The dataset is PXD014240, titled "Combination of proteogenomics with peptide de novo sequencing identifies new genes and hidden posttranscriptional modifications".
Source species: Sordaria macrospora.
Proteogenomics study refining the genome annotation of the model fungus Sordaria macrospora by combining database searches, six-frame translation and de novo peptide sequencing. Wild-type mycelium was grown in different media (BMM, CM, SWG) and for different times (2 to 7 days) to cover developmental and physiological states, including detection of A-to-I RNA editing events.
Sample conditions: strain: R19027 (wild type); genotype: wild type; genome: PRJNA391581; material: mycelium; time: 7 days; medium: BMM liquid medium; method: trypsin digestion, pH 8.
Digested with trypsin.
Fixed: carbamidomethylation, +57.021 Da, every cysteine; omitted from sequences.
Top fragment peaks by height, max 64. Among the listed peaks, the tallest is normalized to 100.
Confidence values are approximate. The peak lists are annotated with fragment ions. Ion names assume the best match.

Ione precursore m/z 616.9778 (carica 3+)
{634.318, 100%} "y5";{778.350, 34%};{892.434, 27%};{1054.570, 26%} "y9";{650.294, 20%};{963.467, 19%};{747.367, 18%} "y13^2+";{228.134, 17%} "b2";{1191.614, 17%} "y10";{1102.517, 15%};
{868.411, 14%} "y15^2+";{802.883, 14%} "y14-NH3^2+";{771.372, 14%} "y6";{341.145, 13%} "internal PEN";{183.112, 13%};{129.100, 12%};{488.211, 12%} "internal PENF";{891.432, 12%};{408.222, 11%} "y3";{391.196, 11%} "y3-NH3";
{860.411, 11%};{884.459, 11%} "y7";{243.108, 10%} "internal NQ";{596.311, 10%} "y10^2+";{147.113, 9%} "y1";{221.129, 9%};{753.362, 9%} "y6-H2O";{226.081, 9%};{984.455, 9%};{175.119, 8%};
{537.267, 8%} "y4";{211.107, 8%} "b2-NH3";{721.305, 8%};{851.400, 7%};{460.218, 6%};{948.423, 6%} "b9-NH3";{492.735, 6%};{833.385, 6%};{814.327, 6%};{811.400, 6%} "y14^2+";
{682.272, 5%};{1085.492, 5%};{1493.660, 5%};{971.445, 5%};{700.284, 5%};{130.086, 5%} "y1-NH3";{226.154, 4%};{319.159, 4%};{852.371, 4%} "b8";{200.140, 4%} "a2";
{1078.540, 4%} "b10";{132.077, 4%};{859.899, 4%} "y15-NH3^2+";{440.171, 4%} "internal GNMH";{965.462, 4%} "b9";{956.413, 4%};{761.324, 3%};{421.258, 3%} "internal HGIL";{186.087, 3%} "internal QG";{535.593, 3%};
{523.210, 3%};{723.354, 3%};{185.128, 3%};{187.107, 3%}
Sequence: INQGNMHGILHPENFK [0.99]
Formula: C81H125N25O23S | Calculated mass: 1847.9101 Da | Precursor mass error: +0.8 ppm | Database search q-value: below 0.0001 | Order taken from the database: G4-M6, N14-F15